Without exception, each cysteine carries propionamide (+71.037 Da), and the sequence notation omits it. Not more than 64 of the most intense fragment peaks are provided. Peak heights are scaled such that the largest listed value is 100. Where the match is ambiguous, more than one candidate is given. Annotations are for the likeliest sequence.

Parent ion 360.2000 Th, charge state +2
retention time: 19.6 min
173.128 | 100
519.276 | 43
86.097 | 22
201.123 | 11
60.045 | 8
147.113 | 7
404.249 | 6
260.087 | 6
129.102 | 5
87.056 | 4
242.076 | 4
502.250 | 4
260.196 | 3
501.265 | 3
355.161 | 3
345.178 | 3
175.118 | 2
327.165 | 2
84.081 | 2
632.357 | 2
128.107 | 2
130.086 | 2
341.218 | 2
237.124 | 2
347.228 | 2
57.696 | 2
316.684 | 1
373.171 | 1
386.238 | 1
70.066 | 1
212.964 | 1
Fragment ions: y1 +K (147.113), y2 +L (260.196), y3 +S (347.228), y4 +G (404.249), y5 +D (519.276), b2 +LS (201.123), b4 +DG (373.171), y1-H2O (129.102), y1-NH3 (130.086), y4-H2O (386.238), y5-H2O (501.265), y5-NH3 (502.250), b4-H2O (355.161), a2 (173.128), a4 (345.178), internal SDG-H2O (242.076), internal SDG (260.087), Imm-S (60.045), Imm-K-NH3 (84.081), Imm-L/I (86.097)
First choice: LSDGSLK
Confidence: favoured, 75%
Close rivals: SLDGSLK - outside chance, 20%
The order of two neighbouring residues is in doubt.
Precursor neutral mass: 718.385 Da

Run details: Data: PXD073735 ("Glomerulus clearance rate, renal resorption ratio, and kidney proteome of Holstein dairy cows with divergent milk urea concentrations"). Sampled organism(s): Bos taurus. The sample: strain: German Holstein; material: kidney cortex and medulla; medium: total mixed ration, 15% crude protein. Proteins were digested with trypsin. MS used: Q Exactive HF.